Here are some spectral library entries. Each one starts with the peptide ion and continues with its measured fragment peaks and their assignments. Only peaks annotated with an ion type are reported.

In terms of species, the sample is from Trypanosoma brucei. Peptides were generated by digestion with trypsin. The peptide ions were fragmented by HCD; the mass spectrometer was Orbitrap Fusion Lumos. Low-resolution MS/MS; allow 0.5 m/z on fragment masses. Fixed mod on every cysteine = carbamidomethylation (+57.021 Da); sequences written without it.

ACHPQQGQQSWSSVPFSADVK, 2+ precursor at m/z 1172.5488
246.23, 0.23 y2
361.26, 0.10 y3
369.13, 0.29 b3
432.25, 0.07 y4
519.29, 0.23 y5
594.36, 0.09 b5
722.42, 0.16 b6
763.42, 1.00 y7
764.44, 0.33 y7 M+1
949.63, 0.08 y9
988.78, 0.21 y18 2+
1035.57, 0.09 b9
1036.53, 0.14 y10
1057.25, 0.12 y19 2+
1122.49, 0.08 b10
1163.86, 0.12 parent-H2O 2+
1309.65, 0.13 y12
1464.67, 0.10 b13-H2O
1465.70, 0.09 b13-H2O M+1
1482.76, 0.08 b13
1563.72, 0.14 b14-H2O
1564.83, 0.14 b14-H2O M+1
1565.77, 0.10 y14
1581.73, 0.29 b14
1582.75, 0.14 b14 M+1
Confidence in the match: 99%

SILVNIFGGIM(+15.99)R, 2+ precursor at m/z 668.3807
120.16, 0.25 immonium F
173.16, 1.00 a2
175.14, 0.23 y1
201.17, 0.95 b2
314.24, 0.62 b3
549.32, 0.27 y5
696.39, 0.45 y6
923.51, 0.38 y8
Confidence in the match: 99%

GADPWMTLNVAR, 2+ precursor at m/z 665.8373
129.21, 0.48 b2
159.16, 0.53 immonium W
175.19, 0.52 y1
228.22, 0.26 y2-H2O
246.19, 0.24 y2
323.18, 0.27 b4-H2O
345.25, 0.26 y3
459.33, 0.25 y4
544.42, 0.26 y9 2+
572.37, 0.36 y5
673.49, 0.79 y6
674.45, 0.26 y6 M+1
804.49, 1.00 y7
805.45, 0.41 y7 M+1
990.57, 0.51 y8
991.56, 0.32 y8 M+1
1087.62, 0.27 y9
Confidence in the match: 99%

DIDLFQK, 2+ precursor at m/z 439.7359
147.25, 0.06 y1
201.25, 1.00 a2
229.24, 0.17 b2
257.24, 0.09 y2-H2O
258.20, 0.15 y2-NH3
275.22, 0.08 y2
344.20, 0.04 b3
422.24, 0.14 y3
423.24, 0.03 y3 M+1
535.36, 0.05 y4
650.37, 0.15 y5
651.36, 0.06 y5 M+1
Confidence in the match: 99%